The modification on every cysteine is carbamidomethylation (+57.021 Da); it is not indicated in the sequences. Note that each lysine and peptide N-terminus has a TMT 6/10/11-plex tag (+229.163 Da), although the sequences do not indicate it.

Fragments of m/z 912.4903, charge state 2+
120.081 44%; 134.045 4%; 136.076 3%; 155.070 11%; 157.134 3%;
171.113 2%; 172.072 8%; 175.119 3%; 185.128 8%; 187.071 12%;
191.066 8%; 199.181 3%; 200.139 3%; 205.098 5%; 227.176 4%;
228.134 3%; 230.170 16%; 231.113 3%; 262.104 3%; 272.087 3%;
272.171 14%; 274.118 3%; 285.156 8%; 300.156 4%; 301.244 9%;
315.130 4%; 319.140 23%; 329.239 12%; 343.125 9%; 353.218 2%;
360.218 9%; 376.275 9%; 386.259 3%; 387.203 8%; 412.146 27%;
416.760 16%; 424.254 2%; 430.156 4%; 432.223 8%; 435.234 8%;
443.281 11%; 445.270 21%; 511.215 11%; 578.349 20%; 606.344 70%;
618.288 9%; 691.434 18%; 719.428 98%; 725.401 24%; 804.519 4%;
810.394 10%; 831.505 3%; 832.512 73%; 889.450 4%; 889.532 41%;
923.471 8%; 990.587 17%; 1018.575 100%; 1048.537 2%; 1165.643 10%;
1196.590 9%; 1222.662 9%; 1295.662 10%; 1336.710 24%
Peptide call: VGGYILGEFGNLIAGD (99%)
PTMs: only the fixed ones
Formula: C81[13C]4H131N18[15N]O25
Theoretical neutral mass: 1822.9668 Da
Precursor error: -0.4 ppm
Matched intensity: 74%
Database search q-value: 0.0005
Order not shown by the fragments: none
Annotation:
| m/z | ion |
|---|---|
| 120.081 | imm(F) |
| 134.045 | y(1) |
| 136.076 | imm(Y) |
| 157.134 | int. IA-CO |
| 171.113 | int. LG |
| 172.072 | int. GN |
| 185.128 | int. IA |
| 187.071 | int. GE |
| 191.066 | y(2) |
| 199.181 | int. IL-CO |
| 200.139 | int. NL-CO |
| 205.098 | int. FG |
| 227.176 | int. IL |
| 228.134 | int. NL |
| 230.170 | cleaved tag |
| 262.104 | y(3) |
| 285.156 | int. GNL |
| 300.156 | int. LGE |
| 301.244 | a(1) |
| 319.140 | int. FGN |
| 329.239 | b(1) |
| 386.259 | b(2) |
| 432.223 | int. FGNL |
| 443.281 | b(3) |
| 578.349 | a(4) |
| 606.344 | b(4) |
| 691.434 | a(5) |
| 719.428 | b(5) |
| 804.519 | a(6) |
| 832.512 | b(6) |
| 889.532 | b(7) |
| 990.587 | a(8) |
| 1018.575 | b(8) |
| 1165.643 | b(9) |
| 1222.662 | b(10) |
| 1336.710 | b(11) |

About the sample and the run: Organism: Homo sapiens. Proteolytic enzyme: trypsin. The peptide ions were fragmented by HCD; the mass spectrometer was Q Exactive.